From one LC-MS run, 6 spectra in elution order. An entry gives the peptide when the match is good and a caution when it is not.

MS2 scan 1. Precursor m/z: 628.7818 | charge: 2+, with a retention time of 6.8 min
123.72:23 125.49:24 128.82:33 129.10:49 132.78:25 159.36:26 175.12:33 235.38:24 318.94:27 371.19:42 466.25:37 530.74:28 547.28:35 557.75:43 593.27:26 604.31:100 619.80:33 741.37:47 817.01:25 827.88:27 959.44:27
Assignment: unknown
Neutral mass: 1255.549 Da

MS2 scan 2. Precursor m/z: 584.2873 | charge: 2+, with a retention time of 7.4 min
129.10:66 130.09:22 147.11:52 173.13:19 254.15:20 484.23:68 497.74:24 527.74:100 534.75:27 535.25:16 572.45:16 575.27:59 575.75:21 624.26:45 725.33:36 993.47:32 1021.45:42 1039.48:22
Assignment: not identified
Neutral mass: 1166.560 Da

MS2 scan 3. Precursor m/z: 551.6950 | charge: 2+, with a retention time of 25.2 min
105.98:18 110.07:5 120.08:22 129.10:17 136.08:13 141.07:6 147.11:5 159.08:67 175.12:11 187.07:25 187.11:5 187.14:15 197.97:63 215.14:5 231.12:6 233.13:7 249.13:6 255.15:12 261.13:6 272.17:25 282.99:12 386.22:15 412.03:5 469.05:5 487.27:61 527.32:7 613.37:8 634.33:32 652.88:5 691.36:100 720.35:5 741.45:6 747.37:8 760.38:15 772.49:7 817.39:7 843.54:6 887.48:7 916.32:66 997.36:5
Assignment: none found
Neutral mass: 1101.375 Da

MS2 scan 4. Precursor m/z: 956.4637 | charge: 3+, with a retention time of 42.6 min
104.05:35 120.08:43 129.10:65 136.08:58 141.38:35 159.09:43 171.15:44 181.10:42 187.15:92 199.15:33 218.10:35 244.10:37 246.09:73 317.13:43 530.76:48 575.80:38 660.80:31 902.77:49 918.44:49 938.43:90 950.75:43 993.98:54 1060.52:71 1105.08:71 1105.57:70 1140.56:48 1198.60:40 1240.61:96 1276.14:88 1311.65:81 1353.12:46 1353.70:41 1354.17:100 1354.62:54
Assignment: not identified
Neutral mass: 2866.369 Da

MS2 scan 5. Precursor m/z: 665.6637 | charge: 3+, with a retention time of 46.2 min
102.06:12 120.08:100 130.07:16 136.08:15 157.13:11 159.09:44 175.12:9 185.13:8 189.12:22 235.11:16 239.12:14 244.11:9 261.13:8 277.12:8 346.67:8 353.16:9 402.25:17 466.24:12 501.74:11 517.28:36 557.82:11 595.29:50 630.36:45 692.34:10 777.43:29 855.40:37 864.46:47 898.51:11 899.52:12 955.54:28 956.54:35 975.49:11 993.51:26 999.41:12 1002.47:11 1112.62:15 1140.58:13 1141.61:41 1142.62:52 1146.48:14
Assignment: THNLEPYFESFINNLR at M+1, likely, 80%
Neutral mass: 1993.969 Da (M+1 peak)
Fragment ions: 120.08 = immonium F | 595.29 = b5+ | 855.40 = b7+ | 402.25 = y3+ | 136.08 = immonium Y | 239.12 = b2+ | 102.06 = immonium E | 466.24 = b4+ | 1002.47 = b8+ | 975.49 = y8-NH3+ | 501.74 = b8++ | 692.34 = b6+ | 353.16 = b3+ | 175.12 = y1+ | 346.67 = b6++

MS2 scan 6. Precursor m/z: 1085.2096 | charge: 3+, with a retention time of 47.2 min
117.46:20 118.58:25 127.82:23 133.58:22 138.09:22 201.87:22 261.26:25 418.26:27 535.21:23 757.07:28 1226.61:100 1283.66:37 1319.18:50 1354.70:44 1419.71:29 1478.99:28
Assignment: unassigned
Neutral mass: 3252.607 Da

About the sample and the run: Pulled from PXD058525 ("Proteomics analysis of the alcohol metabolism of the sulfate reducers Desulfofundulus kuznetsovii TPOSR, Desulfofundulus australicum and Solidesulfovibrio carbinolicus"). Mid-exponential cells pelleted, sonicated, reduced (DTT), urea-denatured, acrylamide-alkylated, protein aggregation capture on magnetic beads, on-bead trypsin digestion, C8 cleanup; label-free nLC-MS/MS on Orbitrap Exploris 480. Recorded for this sample: material: cells; genotype: wild type; treatment: electron donor: methanol; dose: 20 mM; medium: sulfate basal medium with cobalt and vitamin B12; time: mid-exponential phase. Cleaved with trypsin. Tandem mass spectra were obtained on Orbitrap Exploris 480 by means of HCD fragmentation.